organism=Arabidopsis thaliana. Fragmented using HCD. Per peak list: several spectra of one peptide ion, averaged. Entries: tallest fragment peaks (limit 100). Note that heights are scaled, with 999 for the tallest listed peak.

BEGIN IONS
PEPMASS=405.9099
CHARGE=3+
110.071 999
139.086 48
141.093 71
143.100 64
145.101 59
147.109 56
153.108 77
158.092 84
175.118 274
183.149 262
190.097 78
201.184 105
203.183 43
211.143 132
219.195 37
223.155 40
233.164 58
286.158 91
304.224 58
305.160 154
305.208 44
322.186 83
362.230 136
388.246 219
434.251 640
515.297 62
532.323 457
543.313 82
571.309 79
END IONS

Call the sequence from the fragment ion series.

The precursor ion at m/z 405.9099 carries charge 3+, so its neutral mass is 1214.708 Da.

From the C-terminus, the y series, with water plus one proton (19.018) as its origin:
y1 175.118: +156.100 = R
y2 322.186: +147.068 = F
y4 532.323: +210.137 = perhaps L/I + P (order unknown)
From the last y ion to the intact peptide (MH+): 683.39 = a gap of unknown composition

b series | from N-terminus | start H+ (1.007):
b1 434.251: +433.244 = E with the terminal +304.21
b2 571.309: +137.058 = H

b 571.309 plus y 532.323 differs from the neutral mass plus two protons by 113.09 = L/I

Result: (itraq8)-EHL(210.137 Da)FR, incomplete where a mass is shown. Read L as L or I.

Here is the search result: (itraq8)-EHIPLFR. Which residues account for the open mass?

Gap 210.137 -> PL (210.137)
Total: 1214.708 Da calculated, 1214.708 Da from the precursor.

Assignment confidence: 0.99
Assigned peaks:
| m/z | ion |
|---|---|
| 110.071 | imm(H) |
| 158.092 | y_1-NH3 |
| 175.118 | y_1 |
| 183.149 | int(IP-CO) |
| 211.143 | int(IP) |
| 286.158 | b_2++ |
| 305.160 | y_2-NH3 |
| 305.208 | tag ion |
| 322.186 | y_2 |
| 434.251 | b_1 |
| 515.297 | y_4-NH3 |
| 532.323 | y_4 |
| 543.313 | a_2 |
| 571.309 | b_2 |